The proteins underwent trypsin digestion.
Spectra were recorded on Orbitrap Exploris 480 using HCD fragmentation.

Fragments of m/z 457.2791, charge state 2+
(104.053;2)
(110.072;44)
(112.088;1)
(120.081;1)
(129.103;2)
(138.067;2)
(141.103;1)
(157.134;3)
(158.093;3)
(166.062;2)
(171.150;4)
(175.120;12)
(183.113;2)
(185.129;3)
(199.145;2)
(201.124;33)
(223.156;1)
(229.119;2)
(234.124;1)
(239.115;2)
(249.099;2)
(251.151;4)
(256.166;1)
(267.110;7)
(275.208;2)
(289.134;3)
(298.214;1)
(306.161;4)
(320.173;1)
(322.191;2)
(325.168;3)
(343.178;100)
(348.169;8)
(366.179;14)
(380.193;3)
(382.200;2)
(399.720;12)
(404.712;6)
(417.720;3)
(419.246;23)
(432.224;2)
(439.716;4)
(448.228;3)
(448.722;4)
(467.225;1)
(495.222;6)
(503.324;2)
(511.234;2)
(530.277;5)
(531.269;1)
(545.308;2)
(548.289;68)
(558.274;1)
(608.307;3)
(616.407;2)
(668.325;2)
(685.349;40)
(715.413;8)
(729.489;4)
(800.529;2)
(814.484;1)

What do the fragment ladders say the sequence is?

For precursor m/z 457.2791 and charge 2+: neutral mass 912.544 Da.

y ladder (C-terminus first), start = water + proton (19.018):
y1 175.120: +156.102 = R
y(n) 432.224: +257.104 = a gap, perhaps A + W, or E + Q
y(n) 545.308: +113.084 = L/I
y(n) 715.413: +170.105 = a gap, perhaps A + V, or G + L/I
y(n) 814.484: +99.071 = V
Remainder from the last y ion to MH+: 99.07 = V

b ions in order from the N-terminus, measured from a proton (1.007):
b2 199.145: +198.138 = perhaps V + V
b3 256.166: +57.021 = G

Across the two ladders, b 256.166 to the complement of y 545.308: 113.08 = L/I

Partial sequence: VVGLL<257.104>R. L is written for L/I.

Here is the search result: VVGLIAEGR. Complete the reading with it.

AEG accounts for the 257.104 gap (calc. 257.101).
The whole peptide comes to 912.539 Da, against 912.544 measured.

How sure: 99%
Identified fragments: 112.088 imm. R-NH3; 158.093 y1-NH3; 171.150 a2; 175.120 y1; 199.145 b2; 256.166 b3; 298.214 int. LIA; 343.178 y3-H2O; 432.224 y4; 545.308 y5; 715.413 y7; 814.484 y8
Probable second peptide in the scan: DLHELMR, 2+, precursor 457.24. Ions: 229.119 b2; 306.161 y2; 366.179 b3; 419.246 y3; 495.222 b4; 548.289 y4; 608.307 b5; 685.349 y5